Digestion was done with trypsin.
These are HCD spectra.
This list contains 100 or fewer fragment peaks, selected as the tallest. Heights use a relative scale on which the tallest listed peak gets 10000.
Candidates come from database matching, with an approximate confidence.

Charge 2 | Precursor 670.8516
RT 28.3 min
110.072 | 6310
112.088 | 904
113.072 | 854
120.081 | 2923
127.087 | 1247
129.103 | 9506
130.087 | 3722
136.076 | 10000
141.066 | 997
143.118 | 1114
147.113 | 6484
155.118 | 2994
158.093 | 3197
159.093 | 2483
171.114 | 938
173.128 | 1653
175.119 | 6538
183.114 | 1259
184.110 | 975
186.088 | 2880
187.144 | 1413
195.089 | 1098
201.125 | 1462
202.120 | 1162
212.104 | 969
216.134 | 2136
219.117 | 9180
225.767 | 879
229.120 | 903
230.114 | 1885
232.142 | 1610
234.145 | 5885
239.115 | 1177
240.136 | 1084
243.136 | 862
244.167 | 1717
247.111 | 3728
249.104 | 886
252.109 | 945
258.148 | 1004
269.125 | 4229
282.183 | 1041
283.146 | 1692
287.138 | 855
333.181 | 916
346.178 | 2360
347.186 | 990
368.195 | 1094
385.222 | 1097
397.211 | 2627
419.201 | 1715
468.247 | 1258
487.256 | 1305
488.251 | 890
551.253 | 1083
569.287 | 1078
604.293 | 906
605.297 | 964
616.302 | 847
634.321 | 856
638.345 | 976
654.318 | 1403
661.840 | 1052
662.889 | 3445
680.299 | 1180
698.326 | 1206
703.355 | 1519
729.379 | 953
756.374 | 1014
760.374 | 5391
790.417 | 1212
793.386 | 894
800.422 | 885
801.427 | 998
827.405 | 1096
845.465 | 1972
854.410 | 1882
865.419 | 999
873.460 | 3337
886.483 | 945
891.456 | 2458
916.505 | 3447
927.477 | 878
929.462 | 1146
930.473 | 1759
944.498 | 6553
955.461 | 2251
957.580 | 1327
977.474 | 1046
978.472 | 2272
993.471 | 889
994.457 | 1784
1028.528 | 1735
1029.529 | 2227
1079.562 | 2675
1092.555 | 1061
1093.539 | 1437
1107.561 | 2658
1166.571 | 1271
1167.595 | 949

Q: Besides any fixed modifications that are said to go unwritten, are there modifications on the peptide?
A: No, nothing to report.

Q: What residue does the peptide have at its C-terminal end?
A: K (lysine).

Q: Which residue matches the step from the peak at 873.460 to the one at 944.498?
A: The two peaks differ by 71.038; this matches alanine (A), residue mass 71.037.

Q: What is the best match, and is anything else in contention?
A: RFDNAVGLAYSK
Probability: 0.99

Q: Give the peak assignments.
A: {"immonium Y": 136.076, "y1-H2O": 129.103, "b9": 944.498, "y1": 147.113, "y2": 234.145, "b7": 760.374, "y1-NH3": 130.087, "a9": 916.505, "b8": 873.460, "immonium F": 120.081, "a10": 1079.562, "b10": 1107.561, "y3": 397.211, "y2-H2O": 216.134, "a8": 845.465, "b3": 419.201, "b6": 703.355, "y4": 468.247, "y6": 638.345, "immonium R-NH3": 112.088, "b9-NH3": 927.477}
Looks chimeric with: NATVTGVEM[+15.9949]FQK, 2+, precursor 670.83. Ions: b2 186.088, b3 287.138, b5 487.256, y7 854.410, y8 955.461